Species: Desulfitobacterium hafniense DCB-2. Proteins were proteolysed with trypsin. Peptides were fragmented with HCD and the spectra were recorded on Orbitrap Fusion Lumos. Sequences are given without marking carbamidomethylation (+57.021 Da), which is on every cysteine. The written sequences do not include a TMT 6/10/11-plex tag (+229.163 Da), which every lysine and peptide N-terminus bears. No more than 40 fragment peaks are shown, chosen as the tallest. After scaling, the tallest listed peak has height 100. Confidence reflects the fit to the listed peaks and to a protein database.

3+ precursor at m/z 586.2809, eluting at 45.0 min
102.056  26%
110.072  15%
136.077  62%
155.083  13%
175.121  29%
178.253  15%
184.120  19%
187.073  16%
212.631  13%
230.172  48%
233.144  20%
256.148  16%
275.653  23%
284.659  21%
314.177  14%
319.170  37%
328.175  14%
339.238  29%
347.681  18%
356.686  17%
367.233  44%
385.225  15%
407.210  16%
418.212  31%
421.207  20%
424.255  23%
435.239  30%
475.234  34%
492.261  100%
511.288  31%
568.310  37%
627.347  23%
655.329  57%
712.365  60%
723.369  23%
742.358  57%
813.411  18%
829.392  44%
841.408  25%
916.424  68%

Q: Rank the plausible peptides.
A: HGSGSGQ(+0.98)SSSYGPYR
Match confidence: confident, 99%
Competing matches: none

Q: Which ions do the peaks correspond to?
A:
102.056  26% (unknown)
110.072  15% (imm(H))
136.077  62% (imm(Y))
155.083  13% (internal-GP)
175.121  29% (y1)
178.253  15% (unknown)
184.120  19% (b1²⁺)
187.073  16% (internal-GQ(+0.98))
212.631  13% (b2²⁺)
230.172  48% (tag ion)
233.144  20% (unknown)
256.148  16% (b3²⁺)
275.653  23% (b4-H2O²⁺)
284.659  21% (b4²⁺)
314.177  14% (unknown)
319.170  37% (b5-H2O²⁺)
328.175  14% (b5²⁺)
339.238  29% (a1)
347.681  18% (b6-H2O²⁺)
356.686  17% (b6²⁺)
367.233  44% (b1)
385.225  15% (unknown)
407.210  16% (unknown)
418.212  31% (y3-NH3)
421.207  20% (b7²⁺)
424.255  23% (b2)
435.239  30% (y3)
475.234  34% (y4-NH3)
492.261  100% (y4)
511.288  31% (b3)
568.310  37% (b4)
627.347  23% (unknown)
655.329  57% (y5)
712.365  60% (b6)
723.369  23% (unknown)
742.358  57% (y6)
813.411  18% (a7)
829.392  44% (y7)
841.408  25% (b7)
916.424  68% (y8)